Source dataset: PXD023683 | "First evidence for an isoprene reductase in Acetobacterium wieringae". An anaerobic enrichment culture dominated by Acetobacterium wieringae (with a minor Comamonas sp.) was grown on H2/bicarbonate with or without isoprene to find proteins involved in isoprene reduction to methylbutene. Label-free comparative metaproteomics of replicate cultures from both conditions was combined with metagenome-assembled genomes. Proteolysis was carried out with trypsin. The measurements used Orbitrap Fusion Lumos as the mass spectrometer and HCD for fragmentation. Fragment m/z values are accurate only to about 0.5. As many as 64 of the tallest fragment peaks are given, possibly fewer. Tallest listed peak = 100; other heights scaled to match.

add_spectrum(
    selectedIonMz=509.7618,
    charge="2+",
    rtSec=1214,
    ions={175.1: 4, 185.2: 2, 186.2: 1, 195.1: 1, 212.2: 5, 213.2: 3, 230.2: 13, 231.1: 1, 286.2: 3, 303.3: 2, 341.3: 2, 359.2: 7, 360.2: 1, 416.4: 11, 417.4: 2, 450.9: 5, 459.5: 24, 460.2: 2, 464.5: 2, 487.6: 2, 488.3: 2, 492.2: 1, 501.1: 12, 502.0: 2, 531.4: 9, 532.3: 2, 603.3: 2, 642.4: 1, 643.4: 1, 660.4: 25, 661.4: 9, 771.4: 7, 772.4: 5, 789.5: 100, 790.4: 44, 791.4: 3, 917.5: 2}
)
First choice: TKEEDIQR - 0.99
Theoretical neutral mass: 1017.5091 Da
Mass error: -0.0 ppm
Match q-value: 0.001
Measured neutral mass: 1017.509 Da
Specificity: one end was not made by the enzyme
Residues the ladder does not order: none
Assignments: [(175.1, "y1+"), (212.2, "b2-H2O+"), (230.2, "b2+"), (286.2, "y2-NH3+"), (303.3, "y2+"), (341.3, "b3-H2O+"), (359.2, "b3+"), (360.2, "b3+ iso1"), (416.4, "y3+"), (417.4, "y3+ iso1"), (459.5, "y7++"), (488.3, "b4+"), (501.1, "p-H2O++"), (531.4, "y4+"), (532.3, "y4+ iso1"), (603.3, "b5+"), (642.4, "y5-H2O+"), (660.4, "y5+"), (661.4, "y5+ iso1"), (771.4, "y6-H2O+"), (789.5, "y6+"), (790.4, "y6+ iso1"), (917.5, "y7+")]